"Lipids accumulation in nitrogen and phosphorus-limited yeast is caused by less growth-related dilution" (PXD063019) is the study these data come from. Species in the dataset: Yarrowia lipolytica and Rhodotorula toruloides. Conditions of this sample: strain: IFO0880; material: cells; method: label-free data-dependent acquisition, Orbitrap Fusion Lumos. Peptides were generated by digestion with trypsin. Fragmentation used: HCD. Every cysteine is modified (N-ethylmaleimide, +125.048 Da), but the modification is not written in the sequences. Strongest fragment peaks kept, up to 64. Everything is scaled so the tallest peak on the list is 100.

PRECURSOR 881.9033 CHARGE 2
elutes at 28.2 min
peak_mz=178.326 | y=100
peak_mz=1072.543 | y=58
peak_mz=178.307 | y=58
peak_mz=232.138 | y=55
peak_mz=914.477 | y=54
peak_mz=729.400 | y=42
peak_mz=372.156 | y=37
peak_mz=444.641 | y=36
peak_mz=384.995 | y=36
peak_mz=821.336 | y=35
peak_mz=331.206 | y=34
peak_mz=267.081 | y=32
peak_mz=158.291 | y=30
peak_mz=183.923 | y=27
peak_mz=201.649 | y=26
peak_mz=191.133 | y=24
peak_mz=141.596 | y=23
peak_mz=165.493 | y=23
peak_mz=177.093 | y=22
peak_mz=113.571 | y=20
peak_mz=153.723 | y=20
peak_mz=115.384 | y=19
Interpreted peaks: y2 +GR at 232.138 | y3 +V at 331.206 | y8 at 729.400 | y10 +GQ at 914.477 | y12 +GT at 1072.543 | b3-H2O at 372.156
Possible peptides:
  ELM(ox)EGDGTGQGGGQVVGR (probable, 90%)
Modifications: oxidation on M3
Precursor mass error: -1.8 ppm
Cleavages seen: 5 of 17
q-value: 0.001
Order not fixed by the main ion series: E1-D6, G7-T8, G9-Q10, G11-V15, G17-R18